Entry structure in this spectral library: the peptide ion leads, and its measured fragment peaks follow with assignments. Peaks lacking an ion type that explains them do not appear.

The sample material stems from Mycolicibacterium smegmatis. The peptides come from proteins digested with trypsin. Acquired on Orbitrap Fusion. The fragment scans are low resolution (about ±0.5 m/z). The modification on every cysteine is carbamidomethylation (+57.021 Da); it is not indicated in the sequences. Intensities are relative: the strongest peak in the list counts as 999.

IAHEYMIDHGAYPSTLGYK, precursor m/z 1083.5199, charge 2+
<pre>
129.2 -> I=366 y1-H2O
136.1 -> I=257 immonium Y
147.1 -> I=345 y1
185.1 -> I=177 b2
310.2 -> I=209 y2
322.3 -> I=654 b3
367.2 -> I=707 y3
368.2 -> I=175 y3 M+1
423.2 -> I=190 a4
451.2 -> I=633 b4
452.2 -> I=235 b4 M+1
480.3 -> I=290 y4
614.3 -> I=419 b5
745.5 -> I=319 b6
765.4 -> I=999 y7
766.5 -> I=309 y7 M+1
844.0 -> I=236 b15²⁺
858.5 -> I=312 b7
923.1 -> I=183 y16²⁺
928.6 -> I=299 y8
973.5 -> I=259 b8
991.7 -> I=439 y17²⁺
1056.7 -> I=461 y10
1057.6 -> I=277 y10 M+1
1193.6 -> I=314 y11
1194.8 -> I=264 y11 M+1
1238.7 -> I=197 b11
</pre>
Confidence: 0.99